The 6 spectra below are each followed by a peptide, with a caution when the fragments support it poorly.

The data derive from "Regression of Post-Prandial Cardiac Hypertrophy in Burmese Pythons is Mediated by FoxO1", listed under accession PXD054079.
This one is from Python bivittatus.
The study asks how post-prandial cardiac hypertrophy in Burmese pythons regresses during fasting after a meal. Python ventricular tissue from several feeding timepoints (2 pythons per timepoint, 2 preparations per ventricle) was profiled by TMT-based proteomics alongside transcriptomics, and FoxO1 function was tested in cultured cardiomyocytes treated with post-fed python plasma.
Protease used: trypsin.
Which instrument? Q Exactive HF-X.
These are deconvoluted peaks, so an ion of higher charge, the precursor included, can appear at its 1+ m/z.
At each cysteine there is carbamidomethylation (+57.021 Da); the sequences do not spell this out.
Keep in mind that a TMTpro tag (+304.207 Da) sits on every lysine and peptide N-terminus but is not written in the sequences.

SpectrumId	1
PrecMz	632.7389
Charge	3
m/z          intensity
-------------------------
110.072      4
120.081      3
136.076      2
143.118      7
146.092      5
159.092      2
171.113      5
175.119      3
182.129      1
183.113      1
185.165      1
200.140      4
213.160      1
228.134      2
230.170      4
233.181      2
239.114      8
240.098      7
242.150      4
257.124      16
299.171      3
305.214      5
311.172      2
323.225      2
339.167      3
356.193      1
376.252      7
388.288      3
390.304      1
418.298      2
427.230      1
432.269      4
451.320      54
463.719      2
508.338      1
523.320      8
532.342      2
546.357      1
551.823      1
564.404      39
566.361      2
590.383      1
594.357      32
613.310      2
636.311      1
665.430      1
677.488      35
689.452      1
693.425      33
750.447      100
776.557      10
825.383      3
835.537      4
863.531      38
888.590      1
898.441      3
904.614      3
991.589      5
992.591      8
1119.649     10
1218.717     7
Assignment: AFAVGIQQVLLK with an M+1 precursor (secure)
Mods: only the fixed ones | Elemental formula: C77[13C]14H153N17[15N]4O21 | Intensity explained: 86% | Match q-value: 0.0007
Ions assigned:
451.320 y1
564.404 y2
677.488 y3
776.557 y4
904.614 y5
376.252 b1
523.320 b2
594.357 b3
693.425 b4
750.447 b5
863.531 b6
991.589 b7
1119.649 b8
1218.717 b9
566.361 a3
665.430 a4
835.537 a6
143.118 int. AV-CO
171.113 int. AV
185.165 int. VL-CO
200.140 int. QV-CO
213.160 int. VL
228.134 int. QV
242.150 int. IQ
257.124 int. QQ
299.171 int. GIQ
356.193 int. QQV
427.230 int. GIQQ
120.081 Imm-F
305.214 whole tag
992.591 b7 M+1

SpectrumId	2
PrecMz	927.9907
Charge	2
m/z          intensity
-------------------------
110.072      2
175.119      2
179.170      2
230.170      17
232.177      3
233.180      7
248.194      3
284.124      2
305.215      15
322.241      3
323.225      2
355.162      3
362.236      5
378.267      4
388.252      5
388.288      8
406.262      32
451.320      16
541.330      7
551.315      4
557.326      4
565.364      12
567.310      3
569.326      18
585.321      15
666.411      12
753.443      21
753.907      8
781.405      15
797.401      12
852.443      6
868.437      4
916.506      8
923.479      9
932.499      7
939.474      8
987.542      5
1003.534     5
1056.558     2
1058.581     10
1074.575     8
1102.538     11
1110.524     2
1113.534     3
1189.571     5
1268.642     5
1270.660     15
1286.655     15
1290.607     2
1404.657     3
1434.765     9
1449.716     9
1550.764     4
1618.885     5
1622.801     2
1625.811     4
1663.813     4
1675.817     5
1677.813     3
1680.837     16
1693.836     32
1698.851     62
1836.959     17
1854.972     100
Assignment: TYP[Oxidation]DAAYSTNK (favoured)
Ions assigned:
451.320 y1
565.364 y2
666.411 y3
753.443 y4
916.506 y5
987.542 y6
1058.581 y7
1286.655 y9
1449.716 y10
406.262 b1
569.326 b2
797.401 b4
868.437 b5
939.474 b6
1102.538 b7
1189.571 b8
1290.607 b9
1404.657 b10
1268.642 y9-H2O
551.315 b2-H2O
378.267 a1
541.330 a2
1854.972 prec
305.215 whole tag

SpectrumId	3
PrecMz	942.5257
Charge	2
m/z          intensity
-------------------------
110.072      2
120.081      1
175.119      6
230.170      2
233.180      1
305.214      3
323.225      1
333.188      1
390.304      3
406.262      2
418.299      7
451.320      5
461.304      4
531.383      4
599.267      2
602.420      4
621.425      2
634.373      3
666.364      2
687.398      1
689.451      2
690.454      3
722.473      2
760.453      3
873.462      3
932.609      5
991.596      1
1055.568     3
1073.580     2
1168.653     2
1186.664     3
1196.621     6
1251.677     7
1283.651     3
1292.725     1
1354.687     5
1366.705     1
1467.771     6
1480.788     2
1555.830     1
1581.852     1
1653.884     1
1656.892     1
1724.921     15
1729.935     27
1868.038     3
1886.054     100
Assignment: LLASPGFVEYIVDR with an M+1 precursor (uncertain) or TLDGSGIFTLIESAR (outside chance)
Ions assigned, taking the likeliest candidate:
175.119 y1
418.299 b1
531.383 b2
602.420 b3
689.451 b4
390.304 a1
120.081 Imm-F
305.214 whole tag
690.454 b4 M+1

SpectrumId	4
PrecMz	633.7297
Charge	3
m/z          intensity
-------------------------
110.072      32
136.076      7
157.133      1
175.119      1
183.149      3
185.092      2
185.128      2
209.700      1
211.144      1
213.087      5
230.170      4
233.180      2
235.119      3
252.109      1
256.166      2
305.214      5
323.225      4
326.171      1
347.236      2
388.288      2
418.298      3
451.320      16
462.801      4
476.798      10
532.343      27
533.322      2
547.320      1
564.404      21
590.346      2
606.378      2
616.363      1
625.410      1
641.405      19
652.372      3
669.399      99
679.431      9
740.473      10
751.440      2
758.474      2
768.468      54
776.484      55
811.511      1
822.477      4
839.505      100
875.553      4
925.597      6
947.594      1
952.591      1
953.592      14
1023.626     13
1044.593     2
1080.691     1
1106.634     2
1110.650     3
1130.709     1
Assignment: LNHVAIAVPDLK with an M+1 precursor (secure)
Mods: only the fixed ones | Elemental formula: C75[13C]14H150N18[15N]4O22 | Intensity explained: 90% | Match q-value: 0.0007
Ions assigned:
451.320 y1
564.404 y2
679.431 y3
776.484 y4
875.553 y5
1130.709 y8
418.298 b1
532.343 b2
669.399 b3
768.468 b4
839.505 b5
952.591 b6
476.798 b6++
1023.626 b7
758.474 y4-H2O
652.372 b3-NH3
751.440 b4-NH3
822.477 b5-NH3
641.405 a3
740.473 a4
811.511 a5
157.133 int. AI-CO
185.092 int. PD-CO
185.128 int. AI
213.087 int. PD
252.109 int. NH
256.166 int. AIA
326.171 int. PDL
110.072 Imm-H
305.214 whole tag
953.592 b6 M+1

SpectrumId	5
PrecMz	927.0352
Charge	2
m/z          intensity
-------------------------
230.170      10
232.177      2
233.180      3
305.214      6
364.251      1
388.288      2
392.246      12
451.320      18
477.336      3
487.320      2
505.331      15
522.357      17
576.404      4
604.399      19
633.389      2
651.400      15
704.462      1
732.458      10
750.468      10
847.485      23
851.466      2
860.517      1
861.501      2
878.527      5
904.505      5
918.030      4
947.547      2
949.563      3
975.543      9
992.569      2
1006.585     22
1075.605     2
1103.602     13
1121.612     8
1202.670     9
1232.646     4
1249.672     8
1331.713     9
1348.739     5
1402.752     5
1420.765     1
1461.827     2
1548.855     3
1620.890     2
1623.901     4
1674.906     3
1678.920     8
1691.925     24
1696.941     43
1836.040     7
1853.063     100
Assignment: SLVQN[Deamidated]GAQVEAK (secure)
Mods: deamidation on N5 | Elemental formula: C68[13C]14H139N17[15N]4O26 | Precursor error: +0.4 ppm | Intensity explained: 76% | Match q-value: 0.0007
Ions assigned:
451.320 y1
522.357 y2
651.400 y3
750.468 y4
878.527 y5
949.563 y6
1006.585 y7
1121.612 y8
1249.672 y9
1348.739 y10
1461.827 y11
392.246 b1
505.331 b2
604.399 b3
732.458 b4
847.485 b5
904.505 b6
975.543 b7
1103.602 b8
1202.670 b9
1331.713 b10
1402.752 b11
633.389 y3-H2O
860.517 y5-H2O
861.501 y5-NH3
1232.646 y9-NH3
487.320 b2-H2O
364.251 a1
477.336 a2
576.404 a3
704.462 a4
947.547 a7
1075.605 a8
918.030 prec-H2O++
1853.063 prec
305.214 whole tag

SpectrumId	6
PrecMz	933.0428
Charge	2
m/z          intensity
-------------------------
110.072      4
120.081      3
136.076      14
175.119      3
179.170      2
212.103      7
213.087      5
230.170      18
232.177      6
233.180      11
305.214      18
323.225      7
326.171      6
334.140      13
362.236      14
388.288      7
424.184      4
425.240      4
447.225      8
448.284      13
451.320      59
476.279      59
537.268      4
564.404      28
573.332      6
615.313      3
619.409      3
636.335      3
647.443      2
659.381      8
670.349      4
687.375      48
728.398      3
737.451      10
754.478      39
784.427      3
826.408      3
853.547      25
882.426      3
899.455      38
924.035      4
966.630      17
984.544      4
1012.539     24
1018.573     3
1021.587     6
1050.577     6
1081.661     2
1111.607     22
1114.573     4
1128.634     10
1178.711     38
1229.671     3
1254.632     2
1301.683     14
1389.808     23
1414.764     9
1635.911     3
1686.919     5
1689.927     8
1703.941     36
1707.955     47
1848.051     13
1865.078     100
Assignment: GNPNPDIVW[Trp->Kynurenin]LK (probable)
Mods: oxidation to kynurenine on W9 | Elemental formula: C73[13C]14H139N17[15N]4O23 | Precursor error: +0.4 ppm | Intensity explained: 73% | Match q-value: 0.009
Ions assigned:
451.320 y1
564.404 y2
754.478 y3
853.547 y4
966.630 y5
1081.661 y6
1178.711 y7
1389.808 y9
362.236 b1
476.279 b2
573.332 b3
687.375 b4
784.427 b5
899.455 b6
1012.539 b7
1111.607 b8
1301.683 b9
1414.764 b10
737.451 y3-NH3
670.349 b4-NH3
882.426 b6-NH3
448.284 a2
659.381 a4
984.544 a7
924.035 prec-H2O++
1865.078 prec
212.103 int. NP
213.087 int. PD
326.171 int. PDI
424.184 int. PNPD
425.240 int. PDIV
537.268 int. PNPDI
615.313 int. PDIVW[Trp->Kynurenin]
636.335 int. PNPDIV
728.398 int. PDIVW[Trp->Kynurenin]L
305.214 whole tag